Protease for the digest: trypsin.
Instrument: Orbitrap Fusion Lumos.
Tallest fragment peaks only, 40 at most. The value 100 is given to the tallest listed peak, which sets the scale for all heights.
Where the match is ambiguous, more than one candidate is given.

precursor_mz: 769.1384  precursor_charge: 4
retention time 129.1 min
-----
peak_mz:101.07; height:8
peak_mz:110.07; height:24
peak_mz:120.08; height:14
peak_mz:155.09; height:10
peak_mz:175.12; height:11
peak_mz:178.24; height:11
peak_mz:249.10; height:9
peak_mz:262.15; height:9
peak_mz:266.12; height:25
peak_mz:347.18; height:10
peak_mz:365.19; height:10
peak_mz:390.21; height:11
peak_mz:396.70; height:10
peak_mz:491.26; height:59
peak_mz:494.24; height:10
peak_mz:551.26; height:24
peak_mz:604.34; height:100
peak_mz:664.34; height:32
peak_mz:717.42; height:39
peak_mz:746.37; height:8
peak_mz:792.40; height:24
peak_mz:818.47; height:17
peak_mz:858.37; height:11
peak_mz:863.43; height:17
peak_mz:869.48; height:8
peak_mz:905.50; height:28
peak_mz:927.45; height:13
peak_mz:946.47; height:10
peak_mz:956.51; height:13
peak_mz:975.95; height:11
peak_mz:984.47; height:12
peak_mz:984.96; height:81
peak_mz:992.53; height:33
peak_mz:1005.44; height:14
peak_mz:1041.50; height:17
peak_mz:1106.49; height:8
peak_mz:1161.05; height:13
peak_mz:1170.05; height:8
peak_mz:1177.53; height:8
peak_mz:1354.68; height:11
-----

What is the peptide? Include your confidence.
- HQVEGLQATFSGVHSFQDLSSTILTQSR (prob. 0.99)

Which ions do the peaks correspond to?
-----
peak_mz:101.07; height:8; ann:immonium Q
peak_mz:110.07; height:24; ann:immonium H
peak_mz:120.08; height:14; ann:immonium F
peak_mz:155.09; height:10; ann:?
peak_mz:175.12; height:11; ann:y1
peak_mz:178.24; height:11; ann:?
peak_mz:249.10; height:9; ann:b2-NH3
peak_mz:262.15; height:9; ann:y2
peak_mz:266.12; height:25; ann:b2
peak_mz:347.18; height:10; ann:b3-H2O
peak_mz:365.19; height:10; ann:b3
peak_mz:390.21; height:11; ann:y3
peak_mz:396.70; height:10; ann:b7^2
peak_mz:491.26; height:59; ann:y4
peak_mz:494.24; height:10; ann:b4
peak_mz:551.26; height:24; ann:b5
peak_mz:604.34; height:100; ann:y5
peak_mz:664.34; height:32; ann:b6
peak_mz:717.42; height:39; ann:y6
peak_mz:746.37; height:8; ann:b14^2
peak_mz:792.40; height:24; ann:b7
peak_mz:818.47; height:17; ann:y7
peak_mz:858.37; height:11; ann:?
peak_mz:863.43; height:17; ann:b8
peak_mz:869.48; height:8; ann:?
peak_mz:905.50; height:28; ann:y8
peak_mz:927.45; height:13; ann:b17^2
peak_mz:946.47; height:10; ann:b9-H2O
peak_mz:956.51; height:13; ann:?
peak_mz:975.95; height:11; ann:b18-H2O^2
peak_mz:984.47; height:12; ann:?
peak_mz:984.96; height:81; ann:b18^2
peak_mz:992.53; height:33; ann:y9
peak_mz:1005.44; height:14; ann:?
peak_mz:1041.50; height:17; ann:b19^2
peak_mz:1106.49; height:8; ann:?
peak_mz:1161.05; height:13; ann:?
peak_mz:1170.05; height:8; ann:b22-H2O^2
peak_mz:1177.53; height:8; ann:?
peak_mz:1354.68; height:11; ann:b13
-----